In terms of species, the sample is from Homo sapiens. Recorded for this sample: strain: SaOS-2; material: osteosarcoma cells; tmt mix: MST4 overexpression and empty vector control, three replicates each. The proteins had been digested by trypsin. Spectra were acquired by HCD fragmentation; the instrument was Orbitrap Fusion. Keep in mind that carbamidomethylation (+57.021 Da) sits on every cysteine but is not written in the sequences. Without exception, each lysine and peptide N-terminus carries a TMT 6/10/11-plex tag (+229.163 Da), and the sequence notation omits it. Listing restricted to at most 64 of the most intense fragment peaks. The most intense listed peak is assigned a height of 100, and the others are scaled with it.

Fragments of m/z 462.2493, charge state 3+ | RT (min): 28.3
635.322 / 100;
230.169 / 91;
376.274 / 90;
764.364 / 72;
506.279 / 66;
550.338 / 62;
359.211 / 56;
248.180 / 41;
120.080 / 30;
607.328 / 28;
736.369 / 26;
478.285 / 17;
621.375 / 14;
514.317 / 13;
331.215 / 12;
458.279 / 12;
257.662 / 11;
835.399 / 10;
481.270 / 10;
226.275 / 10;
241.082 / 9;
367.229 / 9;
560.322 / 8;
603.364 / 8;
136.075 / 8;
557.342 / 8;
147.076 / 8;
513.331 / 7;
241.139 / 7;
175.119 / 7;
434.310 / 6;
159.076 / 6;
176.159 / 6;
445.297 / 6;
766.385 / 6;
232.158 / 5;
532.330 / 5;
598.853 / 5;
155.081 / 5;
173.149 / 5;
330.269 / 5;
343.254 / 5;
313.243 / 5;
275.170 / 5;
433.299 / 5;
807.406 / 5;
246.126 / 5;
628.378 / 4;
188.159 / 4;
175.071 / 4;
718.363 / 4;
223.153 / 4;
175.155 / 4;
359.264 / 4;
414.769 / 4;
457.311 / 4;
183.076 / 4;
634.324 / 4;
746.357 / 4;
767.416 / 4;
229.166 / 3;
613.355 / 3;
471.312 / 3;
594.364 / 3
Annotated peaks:
376.274	y1 +K
232.158	y2++ +S
550.338	y3 +S
621.375	y4 +A
359.211	b1 +E
506.279	b2 +F
635.322	b3 +E
764.364	b4 +E
835.399	b5 +A
445.297	y2-H2O
223.153	y2-H2O++
532.330	y3-H2O
603.364	y4-H2O
746.357	b4-H2O
331.215	a1
478.285	a2
607.328	a3
736.369	a4
807.406	a5
147.076	int. SS-CO
159.076	int. AS
175.071	int. SS
120.080	F immonium
230.169	intact tag
Candidate peptides:
1. EFEEASSK	99%
Mods: only the fixed ones; Formula: C55[13C]8H99N11[15N]2O21; Mass error: -1.9 ppm; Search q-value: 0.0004; Organism: Homo sapiens; Observed mass: 1383.726 Da